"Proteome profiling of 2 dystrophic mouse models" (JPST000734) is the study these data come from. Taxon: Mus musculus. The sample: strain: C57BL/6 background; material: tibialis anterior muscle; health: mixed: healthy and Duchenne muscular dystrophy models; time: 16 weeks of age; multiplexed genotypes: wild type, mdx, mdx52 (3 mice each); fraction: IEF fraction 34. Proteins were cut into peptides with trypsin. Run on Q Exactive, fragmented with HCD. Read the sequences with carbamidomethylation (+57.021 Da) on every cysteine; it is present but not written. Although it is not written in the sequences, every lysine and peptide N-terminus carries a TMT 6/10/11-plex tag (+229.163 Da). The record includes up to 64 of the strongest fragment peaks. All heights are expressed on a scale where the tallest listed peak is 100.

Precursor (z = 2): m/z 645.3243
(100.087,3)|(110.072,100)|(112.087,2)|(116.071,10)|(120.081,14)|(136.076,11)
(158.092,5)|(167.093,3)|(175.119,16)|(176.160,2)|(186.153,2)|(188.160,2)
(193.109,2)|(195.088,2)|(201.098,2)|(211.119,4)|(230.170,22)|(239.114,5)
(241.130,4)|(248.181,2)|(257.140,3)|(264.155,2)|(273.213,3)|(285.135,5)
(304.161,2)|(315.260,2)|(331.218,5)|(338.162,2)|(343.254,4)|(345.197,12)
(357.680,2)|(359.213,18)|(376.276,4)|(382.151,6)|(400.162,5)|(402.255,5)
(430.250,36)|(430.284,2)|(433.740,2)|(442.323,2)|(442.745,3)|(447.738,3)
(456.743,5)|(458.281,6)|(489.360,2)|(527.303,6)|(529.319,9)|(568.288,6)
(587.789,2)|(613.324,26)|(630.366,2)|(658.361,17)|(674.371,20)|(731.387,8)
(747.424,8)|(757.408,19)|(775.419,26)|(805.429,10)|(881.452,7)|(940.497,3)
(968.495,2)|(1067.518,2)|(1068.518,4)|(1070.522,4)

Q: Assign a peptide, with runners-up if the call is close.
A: DLAEFYM[Oxidation]R
Chance of being right: 99%

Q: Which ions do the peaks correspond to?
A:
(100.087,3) ?|(110.072,100) ?|(112.087,2) imm(R-NH3)|(116.071,10) ?|(120.081,14) imm(F)|(136.076,11) imm(Y)
(158.092,5) y1-NH3|(167.093,3) ?|(175.119,16) y1|(176.160,2) ?|(186.153,2) ?|(188.160,2) ?
(193.109,2) ?|(195.088,2) ?|(201.098,2) ?|(211.119,4) ?|(230.170,22) tag ion|(239.114,5) ?
(241.130,4) ?|(248.181,2) ?|(257.140,3) ?|(264.155,2) ?|(273.213,3) ?|(285.135,5) ?
(304.161,2) ?|(315.260,2) ?|(331.218,5) ?|(338.162,2) ?|(343.254,4) ?|(345.197,12) b1
(357.680,2) ?|(359.213,18) ?|(376.276,4) ?|(382.151,6) ?|(400.162,5) ?|(402.255,5) ?
(430.250,36) ?|(430.284,2) a2|(433.740,2) ?|(442.323,2) ?|(442.745,3) ?|(447.738,3) ?
(456.743,5) ?|(458.281,6) b2|(489.360,2) ?|(527.303,6) ?|(529.319,9) b3|(568.288,6) y4-CH4SO
(587.789,2) ?|(613.324,26) precursor-CH4SO++|(630.366,2) a4|(658.361,17) b4|(674.371,20) ?|(731.387,8) ?
(747.424,8) ?|(757.408,19) ?|(775.419,26) ?|(805.429,10) b5|(881.452,7) y7-CH4SO|(940.497,3) a6
(968.495,2) b6|(1067.518,2) ?|(1068.518,4) ?|(1070.522,4) ?

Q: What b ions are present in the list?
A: b1, b2, b3, b4, b5 and b6.

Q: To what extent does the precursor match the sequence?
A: Expected m/z 645.3235; deviation +1.2 ppm.